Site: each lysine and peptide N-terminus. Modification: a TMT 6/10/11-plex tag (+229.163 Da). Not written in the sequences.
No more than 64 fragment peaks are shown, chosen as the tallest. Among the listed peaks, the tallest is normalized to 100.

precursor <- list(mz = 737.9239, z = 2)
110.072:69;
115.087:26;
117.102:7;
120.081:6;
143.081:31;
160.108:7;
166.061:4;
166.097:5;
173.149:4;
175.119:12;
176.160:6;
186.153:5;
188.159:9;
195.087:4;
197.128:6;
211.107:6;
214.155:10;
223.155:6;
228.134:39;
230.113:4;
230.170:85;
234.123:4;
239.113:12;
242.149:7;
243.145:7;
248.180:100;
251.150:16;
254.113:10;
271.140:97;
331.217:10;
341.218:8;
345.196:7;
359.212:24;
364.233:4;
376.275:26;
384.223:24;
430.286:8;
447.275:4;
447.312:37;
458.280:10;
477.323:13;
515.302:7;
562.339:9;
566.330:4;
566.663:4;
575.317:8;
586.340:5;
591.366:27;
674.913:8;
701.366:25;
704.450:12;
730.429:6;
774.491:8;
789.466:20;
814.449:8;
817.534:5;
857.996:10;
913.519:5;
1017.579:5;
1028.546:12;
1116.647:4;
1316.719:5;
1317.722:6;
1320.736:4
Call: EVGADLVDAK - high
PTMs: only the fixed ones; Elemental formula: C59[13C]8H113N13[15N]2O21; Calculated mass: 1473.8445 Da; Error: -7.6 ppm; Protein's organism: Equus caballus; Order not shown by the fragments: none
Peak annotations:
intact tag: 230.170
internal-VGA: 228.134
y2: 447.312
y1: 376.275
b5: 701.366
b1: 359.212
b8: 1028.546
b2: 458.280
a1: 331.217
y3: 562.339
b6: 814.449
y5: 774.491
a2: 430.286
b3: 515.302
b4: 586.340
y8: 1017.579
b7: 913.519
y9: 1116.647

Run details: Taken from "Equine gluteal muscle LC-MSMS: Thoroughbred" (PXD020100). The sample material stems from Equus caballus. Experimental condition: strain: Thoroughbred; material: gluteus medius muscle; mixed groups: 5 RER-susceptible and 5 control horses in one TMT11 multiplex. Enzyme: trypsin. Source instrument: Q Exactive HF.